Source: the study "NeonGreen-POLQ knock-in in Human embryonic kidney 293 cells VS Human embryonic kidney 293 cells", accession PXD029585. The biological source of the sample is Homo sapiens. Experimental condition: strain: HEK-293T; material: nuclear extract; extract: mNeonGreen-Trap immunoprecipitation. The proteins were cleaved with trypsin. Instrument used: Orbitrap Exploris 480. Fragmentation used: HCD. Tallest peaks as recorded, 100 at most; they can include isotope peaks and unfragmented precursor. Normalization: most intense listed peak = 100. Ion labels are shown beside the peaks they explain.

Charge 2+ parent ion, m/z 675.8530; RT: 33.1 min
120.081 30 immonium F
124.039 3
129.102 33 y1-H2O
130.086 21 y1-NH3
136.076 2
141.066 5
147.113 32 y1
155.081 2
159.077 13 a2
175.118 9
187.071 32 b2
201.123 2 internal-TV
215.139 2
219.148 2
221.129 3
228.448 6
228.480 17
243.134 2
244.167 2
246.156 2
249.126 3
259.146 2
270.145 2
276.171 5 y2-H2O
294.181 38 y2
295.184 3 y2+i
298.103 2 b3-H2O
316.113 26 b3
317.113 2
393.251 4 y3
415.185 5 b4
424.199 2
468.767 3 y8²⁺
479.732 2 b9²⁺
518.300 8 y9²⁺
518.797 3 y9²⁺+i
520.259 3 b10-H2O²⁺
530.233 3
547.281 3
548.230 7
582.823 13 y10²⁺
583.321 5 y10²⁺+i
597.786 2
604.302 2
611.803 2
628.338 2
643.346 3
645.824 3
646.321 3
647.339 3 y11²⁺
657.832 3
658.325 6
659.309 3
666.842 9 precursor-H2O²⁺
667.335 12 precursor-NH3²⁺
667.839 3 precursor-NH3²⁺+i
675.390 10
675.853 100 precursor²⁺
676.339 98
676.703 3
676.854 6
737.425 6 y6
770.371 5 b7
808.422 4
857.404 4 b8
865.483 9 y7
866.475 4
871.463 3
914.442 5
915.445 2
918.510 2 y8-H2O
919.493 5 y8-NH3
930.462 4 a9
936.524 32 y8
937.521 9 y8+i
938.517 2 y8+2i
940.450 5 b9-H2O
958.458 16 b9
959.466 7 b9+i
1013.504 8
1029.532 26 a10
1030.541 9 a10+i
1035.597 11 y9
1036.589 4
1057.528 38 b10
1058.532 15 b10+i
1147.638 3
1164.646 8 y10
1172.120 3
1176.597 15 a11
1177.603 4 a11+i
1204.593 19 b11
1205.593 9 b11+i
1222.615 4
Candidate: GEEVAQRSTVFK
Assignment confidence: very high
Elemental formula: C58H95N17O20
Calculated mass: 1349.6939 Da
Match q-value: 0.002
Source protein: Lamin-B1 (LMNB1, P20700)
Residues: 536-547
Precursor neutral mass: 1349.691 Da
Termini: one end was not made by the enzyme